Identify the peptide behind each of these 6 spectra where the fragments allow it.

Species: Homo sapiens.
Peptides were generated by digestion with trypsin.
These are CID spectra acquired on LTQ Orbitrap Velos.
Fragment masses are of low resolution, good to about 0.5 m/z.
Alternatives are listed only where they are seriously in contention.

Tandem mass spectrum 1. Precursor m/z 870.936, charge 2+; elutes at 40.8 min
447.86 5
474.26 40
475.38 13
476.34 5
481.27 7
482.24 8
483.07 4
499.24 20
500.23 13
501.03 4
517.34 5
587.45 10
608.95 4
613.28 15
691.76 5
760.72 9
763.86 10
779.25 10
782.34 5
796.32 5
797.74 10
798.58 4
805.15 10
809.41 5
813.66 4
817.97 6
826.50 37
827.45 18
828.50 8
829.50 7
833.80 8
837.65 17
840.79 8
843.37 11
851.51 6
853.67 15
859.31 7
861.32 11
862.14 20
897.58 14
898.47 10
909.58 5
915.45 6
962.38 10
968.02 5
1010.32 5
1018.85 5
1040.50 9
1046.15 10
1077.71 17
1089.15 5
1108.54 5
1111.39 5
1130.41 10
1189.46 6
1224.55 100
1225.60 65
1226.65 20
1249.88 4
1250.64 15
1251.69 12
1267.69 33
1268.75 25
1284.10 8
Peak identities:
474.26: y4
587.45: y5
826.50: y8
897.58: y9
1224.55: y12
517.34: b5
915.45: b9
1267.69: b13
809.41: y8-NH3
805.15: y16-H2O++
499.24: b5-H2O
1250.64: b13-NH3
862.14: p-H2O++
475.38: y4 13C
827.45: y8 13C
1225.60: y12 13C
1251.69: b13-NH3 13C
1268.75: b13 13C
Sequence: NTN(deam)SVPETAPAAIPETK
Reliability: 70%
Alternatives: N(deam)TNSVPETAPAAIPETK (confidence 20%)
Organism: Homo sapiens

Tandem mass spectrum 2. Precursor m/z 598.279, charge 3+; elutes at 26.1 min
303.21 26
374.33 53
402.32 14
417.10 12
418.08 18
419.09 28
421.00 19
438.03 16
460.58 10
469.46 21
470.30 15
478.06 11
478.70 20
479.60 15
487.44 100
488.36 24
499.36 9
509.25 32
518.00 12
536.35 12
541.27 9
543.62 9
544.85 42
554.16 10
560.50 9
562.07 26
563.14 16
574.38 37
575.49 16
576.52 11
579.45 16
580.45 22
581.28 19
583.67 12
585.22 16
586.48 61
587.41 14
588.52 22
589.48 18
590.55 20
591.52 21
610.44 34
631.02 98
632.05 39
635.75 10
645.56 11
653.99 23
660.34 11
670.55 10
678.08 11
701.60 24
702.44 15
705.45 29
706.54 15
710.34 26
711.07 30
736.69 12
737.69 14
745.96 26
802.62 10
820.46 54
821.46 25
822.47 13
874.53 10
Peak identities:
303.21: y2
374.33: y3
574.38: y5
705.45: y6
820.46: y7
460.58: y8++
438.03: b8++
544.85: b10++
610.44: b11++
653.99: b12++
710.34: b13++
745.96: b14++
487.44: y4 or b9++
575.49: y5 13C
706.54: y6 13C
821.46: y7 13C
Sequence: GNRDESTNVDMSLAQR
Reliability: 90%
Alternatives: none found
Intensity explained: 37%
Organism: Homo sapiens
Order not fixed by the main ion series: G1-N8, Q15-R16

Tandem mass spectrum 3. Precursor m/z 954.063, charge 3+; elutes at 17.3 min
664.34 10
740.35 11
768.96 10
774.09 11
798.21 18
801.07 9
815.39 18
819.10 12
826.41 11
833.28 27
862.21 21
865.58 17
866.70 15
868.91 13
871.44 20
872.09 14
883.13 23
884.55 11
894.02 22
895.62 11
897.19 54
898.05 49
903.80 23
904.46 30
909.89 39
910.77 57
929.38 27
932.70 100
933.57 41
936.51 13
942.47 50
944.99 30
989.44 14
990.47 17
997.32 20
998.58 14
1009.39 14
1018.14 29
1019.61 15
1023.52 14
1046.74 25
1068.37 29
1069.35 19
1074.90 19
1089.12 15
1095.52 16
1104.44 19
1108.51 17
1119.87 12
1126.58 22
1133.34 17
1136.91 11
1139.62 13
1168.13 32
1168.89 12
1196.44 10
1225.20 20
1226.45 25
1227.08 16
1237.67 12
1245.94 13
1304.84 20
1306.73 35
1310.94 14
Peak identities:
826.41: y8
883.13: y9
997.32: y11
1068.37: y12
1196.44: y14
1023.52: y26++
815.39: b8
740.35: b17++
768.96: b18++
897.19: b22++
932.70: b23++
989.44: b25++
1018.14: b26++
1046.74: b27++
1074.90: b28++
1168.13: b30++
1225.20: b31++
1306.73: b32++
909.89: b33+++
1069.35: y12 13C
Sequence: LKTDNAGDQHGGGGGGGGGAGAAGGGGGGENYDD
Reliability: 90%
Alternatives: none found
Intensity explained: 38%
Organism: Homo sapiens
Order not fixed by the main ion series: L1-D8, Q9-G17, G19-A20, G21-A22, G29-E30

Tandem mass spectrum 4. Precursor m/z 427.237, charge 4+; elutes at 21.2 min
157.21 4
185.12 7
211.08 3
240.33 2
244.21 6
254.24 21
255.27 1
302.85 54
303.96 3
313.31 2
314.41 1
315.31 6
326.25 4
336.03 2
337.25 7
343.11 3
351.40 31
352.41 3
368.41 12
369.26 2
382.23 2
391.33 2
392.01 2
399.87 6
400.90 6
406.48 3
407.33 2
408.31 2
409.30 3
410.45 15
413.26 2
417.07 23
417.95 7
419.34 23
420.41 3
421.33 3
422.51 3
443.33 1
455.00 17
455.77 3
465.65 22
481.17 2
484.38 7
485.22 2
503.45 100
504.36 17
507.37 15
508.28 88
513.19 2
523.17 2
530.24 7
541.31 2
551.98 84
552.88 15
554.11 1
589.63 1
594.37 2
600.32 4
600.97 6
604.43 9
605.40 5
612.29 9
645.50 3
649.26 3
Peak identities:
455.00: y8++
503.45: y9++
551.98: y10++
368.41: y10+++
465.65: y13+++
508.28: y15+++
185.12: b2
313.31: b4
410.45: b5
507.37: b6
254.24: b6++
604.43: b7
302.85: b7++
351.40: b8++
Sequence: ALAGPPPPPPPPHPHAR
Reliability: 99%
Alternatives: none found
Intensity explained: 67%
Organism: Homo sapiens
Order not fixed by the main ion series: A1-L2, A3-G4, P10-R17

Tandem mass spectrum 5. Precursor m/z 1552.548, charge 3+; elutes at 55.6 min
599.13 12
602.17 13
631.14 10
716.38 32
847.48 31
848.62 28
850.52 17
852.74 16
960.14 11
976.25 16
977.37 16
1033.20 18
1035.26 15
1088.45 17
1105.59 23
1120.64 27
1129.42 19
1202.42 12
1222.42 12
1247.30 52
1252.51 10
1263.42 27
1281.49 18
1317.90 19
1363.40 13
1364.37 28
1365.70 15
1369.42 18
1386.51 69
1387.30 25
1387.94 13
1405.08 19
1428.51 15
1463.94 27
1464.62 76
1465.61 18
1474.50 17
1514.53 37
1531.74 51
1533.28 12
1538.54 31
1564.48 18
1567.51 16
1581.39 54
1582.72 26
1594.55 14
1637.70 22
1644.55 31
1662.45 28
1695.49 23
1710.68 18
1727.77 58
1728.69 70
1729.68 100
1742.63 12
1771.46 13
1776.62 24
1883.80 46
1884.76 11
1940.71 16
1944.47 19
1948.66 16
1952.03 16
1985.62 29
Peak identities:
1465.61: y12
1727.77: y14
1883.80: y16
1129.42: y19++
1531.74: y26++
1533.28: y38+++
716.38: b6
847.48: b7
1105.59: b9
1463.94: b25++
1088.45: b9-NH3
1710.68: y29++ or y14-NH3
1728.69: y14 13C
1884.76: y16 13C
Sequence: GREEEDMEEEENDDDDDDDDEEDGVFDDEDEEEENIESK at M+2
Reliability: 85%
Alternatives: another sequence or form (confidence 15%)
Intensity explained: 26%
Organism: Homo sapiens
Order not fixed by the main ion series: R2-D6, E10-D13, E21-D23, G24-V25, F26-D27, D28-K39

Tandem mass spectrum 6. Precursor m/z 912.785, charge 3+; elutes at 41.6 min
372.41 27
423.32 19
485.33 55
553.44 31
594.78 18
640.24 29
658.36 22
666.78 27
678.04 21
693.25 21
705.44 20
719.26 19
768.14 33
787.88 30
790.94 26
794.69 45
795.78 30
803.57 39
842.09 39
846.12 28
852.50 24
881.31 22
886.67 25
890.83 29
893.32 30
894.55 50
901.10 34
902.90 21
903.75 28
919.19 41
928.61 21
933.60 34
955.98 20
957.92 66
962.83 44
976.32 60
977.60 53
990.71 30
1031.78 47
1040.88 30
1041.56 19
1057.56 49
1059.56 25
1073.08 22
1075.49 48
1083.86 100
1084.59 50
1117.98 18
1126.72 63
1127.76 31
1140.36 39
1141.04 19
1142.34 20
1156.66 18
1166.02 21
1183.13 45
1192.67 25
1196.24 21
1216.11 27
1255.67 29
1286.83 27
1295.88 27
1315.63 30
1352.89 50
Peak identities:
372.41: y3
485.33: y4
794.69: y7
719.26: y13++
976.32: y18++
1083.86: y20++
1140.36: y21++
803.57: y22+++
658.36: b6
1059.56: b10
1040.88: b19++
1126.72: b21++
1183.13: b22++
1295.88: b24++
1041.56: b10-H2O
1286.83: b24-H2O++
640.24: b6-H2O or y6-NH3
Sequence: EAQELSQN(deam)SAIKQDAQSLHGDIPQK
Reliability: 30%
Alternatives: EAQELSQNSAIKQ(deam)DAQSLHGDIPQK (confidence 30%); EAQELSQNSAIKQDAQ(deam)SLHGDIPQK (confidence 25%); another sequence or form (confidence 15%)
Organism: Homo sapiens